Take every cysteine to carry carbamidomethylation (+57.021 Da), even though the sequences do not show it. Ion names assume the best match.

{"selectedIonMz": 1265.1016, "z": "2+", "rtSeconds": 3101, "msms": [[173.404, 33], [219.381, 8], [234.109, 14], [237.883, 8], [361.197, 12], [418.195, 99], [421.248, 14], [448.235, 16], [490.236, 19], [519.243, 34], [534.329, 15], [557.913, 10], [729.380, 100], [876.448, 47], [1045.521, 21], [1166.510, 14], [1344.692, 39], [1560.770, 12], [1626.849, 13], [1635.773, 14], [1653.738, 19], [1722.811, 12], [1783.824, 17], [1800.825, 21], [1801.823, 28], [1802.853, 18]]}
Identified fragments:
ion	m/z
y2+	234.109
y4+	418.195
y5+	519.243
y7+	729.380
y8+	876.448
b13+	1166.510
b18+	1800.825
y15-H2O+	1560.770
b18+ 13C	1801.823
Candidate sequences:
- GGTAYFAEGPGASPNYIFPLTPSTN | 90%
Modifications: none
Monoisotopic mass: 2528.1860 Da
Share of listed intensity explained: 56%
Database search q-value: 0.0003
Source protein: Periplasmic oligopeptide-binding protein (oppA, A0A0D8FXN5)
Position in protein: 56-80
Protein's organism: Ferrimicrobium acidiphilum
Measured neutral mass: 2528.189 Da
Specificity: one end was not made by the enzyme
Order taken from the database: G1-S13, P14-I17, P19-L20, P22-S23, T24-N25

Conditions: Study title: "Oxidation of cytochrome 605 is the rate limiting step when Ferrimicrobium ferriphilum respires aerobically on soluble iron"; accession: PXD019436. Biological source: Ferrimicrobium acidiphilum DSM 19497. Recorded for this sample: strain: DSM 19497; material: cells. The peptides result from digestion with trypsin. For these measurements the instrument was Orbitrap Fusion and fragmentation was done by HCD.